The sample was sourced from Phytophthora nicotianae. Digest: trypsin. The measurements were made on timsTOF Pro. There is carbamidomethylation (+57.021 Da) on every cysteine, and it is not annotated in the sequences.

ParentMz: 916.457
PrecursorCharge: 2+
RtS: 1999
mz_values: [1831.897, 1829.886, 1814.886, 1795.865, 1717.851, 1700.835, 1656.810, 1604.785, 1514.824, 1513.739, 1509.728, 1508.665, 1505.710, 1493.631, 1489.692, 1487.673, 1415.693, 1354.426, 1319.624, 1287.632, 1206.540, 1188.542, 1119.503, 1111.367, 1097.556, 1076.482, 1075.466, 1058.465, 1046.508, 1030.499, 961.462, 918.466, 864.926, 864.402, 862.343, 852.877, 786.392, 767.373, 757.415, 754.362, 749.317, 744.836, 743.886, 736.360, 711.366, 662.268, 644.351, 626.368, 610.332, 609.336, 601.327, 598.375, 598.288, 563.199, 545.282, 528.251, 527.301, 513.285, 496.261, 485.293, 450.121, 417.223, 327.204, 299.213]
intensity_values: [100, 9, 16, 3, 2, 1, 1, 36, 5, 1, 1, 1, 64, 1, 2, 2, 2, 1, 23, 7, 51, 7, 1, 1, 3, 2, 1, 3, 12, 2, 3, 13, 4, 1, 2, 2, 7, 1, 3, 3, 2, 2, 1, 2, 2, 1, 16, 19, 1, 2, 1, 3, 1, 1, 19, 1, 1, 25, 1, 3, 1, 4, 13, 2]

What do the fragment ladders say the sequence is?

The 2+ precursor at m/z 916.457 corresponds to a neutral mass of 1830.899 Da.

y ladder, read from the C-terminal end, beginning with water plus a proton (19.018):
y ion 417.223: +398.205 = unidentified residues
y ion 545.282: +128.059 = Q
y ion 644.351: +99.069 = V
y ion 1046.508: +402.157 = unidentified residues
y ion 1206.540: +160.032 = C(+57.02)
y ion 1319.624: +113.084 = L/I
y ion 1505.710: +186.086 = W
y ion 1604.785: +99.075 = V
y ion 1717.851: +113.066 = L/I
Difference between MH+ and the last y ion: 114.06 = N

Here is the b series, read from the N-terminus and starting from a proton (1.007):
b ion 327.204: +326.197 = unidentified residues
b ion 513.285: +186.081 = W
b ion 626.368: +113.083 = L/I
b ion 786.392: +160.024 = C(+57.02)
b ion 1075.466: +289.074 = possibly C(+57.02) + E
b ion 1287.632: +212.166 = possibly L/I + V
b ion 1415.693: +128.061 = Q
Last b -> MH+ - H2O (whole peptide): 398.20 = unidentified residues

From b 1075.466, y 644.351 and the neutral mass: 113.10 = L/I

The steps fix NLVWLC{289.074}LVQ{398.205}, where a mass stands for residues that they leave open. Each L may be isoleucine.

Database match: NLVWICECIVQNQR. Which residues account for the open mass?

- EC[Carbamidomethyl]: calculated 289.073, observed 289.074
- NQR: calculated 398.203, observed 398.205
The peptide's calculated mass is 1830.887 Da.

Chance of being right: 99%
Fragment assignments: 1831.897 precursor | 1505.710 y11 | 1206.540 y9 | 1604.785 y12 | 513.285 b4 | 1319.624 y10 | 545.282 y4 | 626.368 b5 | 644.351 y5 | 327.204 b3 | 1046.508 y8 | 1287.632 b10 | 786.392 b6 | 417.223 y3 | 598.375 a5 | 299.213 a3 | 609.336 b5-NH3 | 1717.851 y13 | 744.836 y11-NH3(2+) | 1415.693 b11 | 528.251 y4-NH3 | 1075.466 b8 | 1700.835 y13-NH3 | 496.261 b4-NH3 | 563.199 int. ICEC